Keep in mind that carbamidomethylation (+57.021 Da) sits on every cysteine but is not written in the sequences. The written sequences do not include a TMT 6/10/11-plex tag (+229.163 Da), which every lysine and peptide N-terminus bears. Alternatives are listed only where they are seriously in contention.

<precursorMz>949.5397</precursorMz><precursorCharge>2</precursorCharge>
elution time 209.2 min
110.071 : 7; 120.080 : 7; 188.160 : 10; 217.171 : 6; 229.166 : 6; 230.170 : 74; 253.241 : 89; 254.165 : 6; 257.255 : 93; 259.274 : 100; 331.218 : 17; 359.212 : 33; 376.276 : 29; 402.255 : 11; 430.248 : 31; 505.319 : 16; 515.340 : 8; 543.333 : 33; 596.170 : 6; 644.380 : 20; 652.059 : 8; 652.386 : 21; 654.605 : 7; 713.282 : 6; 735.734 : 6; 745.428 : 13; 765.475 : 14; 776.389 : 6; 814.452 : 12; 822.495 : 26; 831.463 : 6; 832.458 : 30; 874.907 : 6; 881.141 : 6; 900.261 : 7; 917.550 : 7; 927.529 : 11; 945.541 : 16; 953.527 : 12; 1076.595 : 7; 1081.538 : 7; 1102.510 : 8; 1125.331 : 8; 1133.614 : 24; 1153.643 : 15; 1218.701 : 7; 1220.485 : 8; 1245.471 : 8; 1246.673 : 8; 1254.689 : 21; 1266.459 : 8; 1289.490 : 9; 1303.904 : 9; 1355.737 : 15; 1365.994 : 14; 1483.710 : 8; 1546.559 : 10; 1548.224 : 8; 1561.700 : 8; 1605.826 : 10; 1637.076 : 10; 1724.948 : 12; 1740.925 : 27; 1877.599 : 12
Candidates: {"EALTTSLMGLFEK": "99%"}
Modified residues: only the fixed ones
Calculated mass: 1897.0636 Da
Intensity explained: 49%
Cleavages seen: 12 of 12
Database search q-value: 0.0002
Protein match: Rab GDP dissociation inhibitor (MGAL_10B006587, A0A8B6BG90)
Protein positions: 124-136
Ions assigned: 120.080 is imm(F) | 230.170 is cleaved tag | 331.218 is a(1) | 359.212 is b(1) | 376.276 is y(1) | 402.255 is a(2) | 430.248 is b(2) | 505.319 is y(2) | 515.340 is a(3) | 543.333 is b(3) | 644.380 is b(4) | 652.386 is y(3) | 745.428 is b(5) | 765.475 is y(4) | 814.452 is b(6)-H2O | 822.495 is y(5) | 832.458 is b(6) | 917.550 is a(7) | 927.529 is b(7)-H2O | 945.541 is b(7) | 953.527 is y(6) | 1076.595 is b(8) | 1133.614 is b(9) | 1153.643 is y(8) | 1218.701 is a(10) | 1246.673 is b(10) | 1254.689 is y(9) | 1355.737 is y(10)

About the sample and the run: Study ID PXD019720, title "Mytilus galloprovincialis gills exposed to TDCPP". The sample comes from Mytilus galloprovincialis. Experimental condition: run type: fraction series; material: gills; mixed conditions: control, solvent control (acetone) and TDCPP 10 µg/L at 7 and 28 days; extract: high pH reversed-phase peptide fraction; fraction: fraction 7. Digested with trypsin. The instrument was LTQ Orbitrap Elite.